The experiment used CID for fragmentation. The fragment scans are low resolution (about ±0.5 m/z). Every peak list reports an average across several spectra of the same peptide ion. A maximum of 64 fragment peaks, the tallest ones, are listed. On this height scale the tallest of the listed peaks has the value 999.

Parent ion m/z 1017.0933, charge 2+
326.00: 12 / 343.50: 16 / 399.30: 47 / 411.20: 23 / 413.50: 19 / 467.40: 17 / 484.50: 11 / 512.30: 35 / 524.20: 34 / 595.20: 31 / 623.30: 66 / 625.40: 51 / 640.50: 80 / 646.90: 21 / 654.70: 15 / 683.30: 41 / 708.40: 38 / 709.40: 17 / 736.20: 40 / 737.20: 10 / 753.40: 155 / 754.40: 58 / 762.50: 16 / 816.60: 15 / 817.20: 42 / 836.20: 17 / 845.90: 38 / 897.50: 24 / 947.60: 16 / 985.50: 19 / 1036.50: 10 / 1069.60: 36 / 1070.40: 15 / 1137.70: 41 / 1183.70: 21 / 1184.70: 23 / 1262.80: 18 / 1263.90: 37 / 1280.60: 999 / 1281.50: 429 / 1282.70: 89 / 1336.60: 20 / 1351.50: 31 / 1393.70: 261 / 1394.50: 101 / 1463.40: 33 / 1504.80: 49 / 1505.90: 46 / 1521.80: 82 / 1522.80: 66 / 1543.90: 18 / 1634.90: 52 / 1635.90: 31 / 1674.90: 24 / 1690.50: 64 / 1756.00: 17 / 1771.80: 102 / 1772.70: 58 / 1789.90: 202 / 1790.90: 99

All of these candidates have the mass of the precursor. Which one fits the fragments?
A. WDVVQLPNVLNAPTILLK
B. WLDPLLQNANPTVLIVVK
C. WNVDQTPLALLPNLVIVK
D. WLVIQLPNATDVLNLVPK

Best fit: D

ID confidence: 99%
Fragment annotation: b3 = 399.30, b4 = 512.30, b5-NH3 = 623.30, b5 or y12²⁺ = 640.50, y6 = 683.30, b6 = 753.40, b6 13C = 754.40, y8 = 897.50, y10 = 1069.60, y10 13C = 1070.40, y11 = 1183.70, y12 = 1280.60, y12 13C = 1281.50, y13 = 1393.70, y13 13C = 1394.50, y14-NH3 = 1504.80, y14-NH3 13C = 1505.90, y14 = 1521.80, y14 13C = 1522.80, y15 = 1634.90, y15 13C = 1635.90, b16-H2O = 1771.80, b16-H2O 13C = 1772.70, b16 = 1789.90, b16 13C = 1790.90